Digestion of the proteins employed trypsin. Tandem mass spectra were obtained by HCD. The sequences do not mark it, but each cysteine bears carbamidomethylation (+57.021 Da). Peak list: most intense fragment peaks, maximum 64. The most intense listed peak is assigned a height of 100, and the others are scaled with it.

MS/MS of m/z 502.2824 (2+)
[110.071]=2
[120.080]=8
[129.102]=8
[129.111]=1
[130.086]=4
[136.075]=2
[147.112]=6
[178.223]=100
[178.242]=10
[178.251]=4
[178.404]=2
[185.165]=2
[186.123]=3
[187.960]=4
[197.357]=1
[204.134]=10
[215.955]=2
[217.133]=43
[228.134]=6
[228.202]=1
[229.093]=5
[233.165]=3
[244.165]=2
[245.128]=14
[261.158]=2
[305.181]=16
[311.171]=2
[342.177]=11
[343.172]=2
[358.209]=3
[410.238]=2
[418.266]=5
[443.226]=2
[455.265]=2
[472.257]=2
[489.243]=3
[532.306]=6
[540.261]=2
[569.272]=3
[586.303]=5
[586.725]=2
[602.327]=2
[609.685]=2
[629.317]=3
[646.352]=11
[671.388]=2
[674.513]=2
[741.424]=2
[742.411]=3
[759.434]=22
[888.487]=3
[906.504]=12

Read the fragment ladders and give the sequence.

Precursor at m/z 502.2824 and 2+, hence neutral mass 1002.550 Da.

y series from the C-terminal end, starting value H2O + H+ (19.018):
y1 147.112: +128.094 = K
y2 204.134: +57.022 = G
y3 305.181: +101.047 = T
y4 418.266: +113.085 = L/I
y5 532.306: +114.040 = N
y6 646.352: +114.046 = N
y7 759.434: +113.082 = L/I
y8 906.504: +147.070 = F
The gap from the last y ion to the whole peptide (MH+) is 97.05, which corresponds to P

b fragments, read from the N-terminus, starting with one proton (1.007):
b2 245.128: +244.121 = a mass that would fit F + P, or L/I + M
b3 358.209: +113.081 = L/I
b4 472.257: +114.048 = N
b5 586.303: +114.046 = N

Peptide match PFLNNLTGK; calc. mass 1002.550 Da. The ladders do not distinguish L from I.

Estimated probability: 99%
Fragment ions: 120.080 [imm. F]; 129.102 [y1-H2O]; 130.086 [y1-NH3]; 147.112 [y1]; 186.123 [y2-H2O]; 204.134 [y2]; 217.133 [a2]; 228.134 [internal LN]; 229.093 [internal NN]; 233.165 [internal FL-CO]; 245.128 [b2]; 261.158 [internal FL]; 305.181 [y3]; 342.177 [internal LNN]; 358.209 [b3]; 418.266 [y4]; 443.226 [internal NNLT]; 472.257 [b4]; 489.243 [internal FLNN]; 532.306 [y5]; 569.272 [b5-NH3]; 586.303 [b5]; 646.352 [y6]; 741.424 [y7-H2O]; 742.411 [y7-NH3]; 759.434 [y7]; 888.487 [y8-H2O]; 906.504 [y8]